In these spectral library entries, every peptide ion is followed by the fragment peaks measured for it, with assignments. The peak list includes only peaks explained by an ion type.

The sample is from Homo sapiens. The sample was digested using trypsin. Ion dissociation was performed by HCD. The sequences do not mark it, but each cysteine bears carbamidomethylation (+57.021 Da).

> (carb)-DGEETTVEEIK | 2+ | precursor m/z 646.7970
102.055 : 1000 (imm. E) / 129.102 : 426 (y1-H2O) / 130.086 : 435 (y1-NH3)
131.045 : 405 (a1) / 147.113 : 784 (y1) / 159.040 : 696 (b1)
159.077 : 343 (int. GE-CO) / 187.071 : 857 (int. GE) / 201.124 : 194 (int. TV)
213.087 : 158 (int. ET-H2O) / 216.062 : 558 (b2) / 229.118 : 137 (int. VE)
231.098 : 136 (int. ET) / 241.082 : 227 (int. EE-H2O) / 259.093 : 572 (int. EE)
260.197 : 735 (y2) / 316.114 : 204 (int. GEE) / 327.094 : 249 (b3-H2O)
345.104 : 330 (b3) / 358.161 : 224 (int. VEE) / 371.229 : 259 (y3-H2O)
372.177 : 168 (int. EEI) / 389.240 : 318 (y3) / 431.214 : 168 (int. ETTV)
459.208 : 246 (int. TVEE) / 500.271 : 196 (y4-H2O) / 518.282 : 825 (y4)
617.350 : 495 (y5) / 718.399 : 724 (y6) / 757.304 : 142 (b7-H2O)
819.447 : 880 (y7) / 930.479 : 288 (y8-H2O) / 948.489 : 638 (y8)
1134.552 : 123 (y10)
How sure: almost certain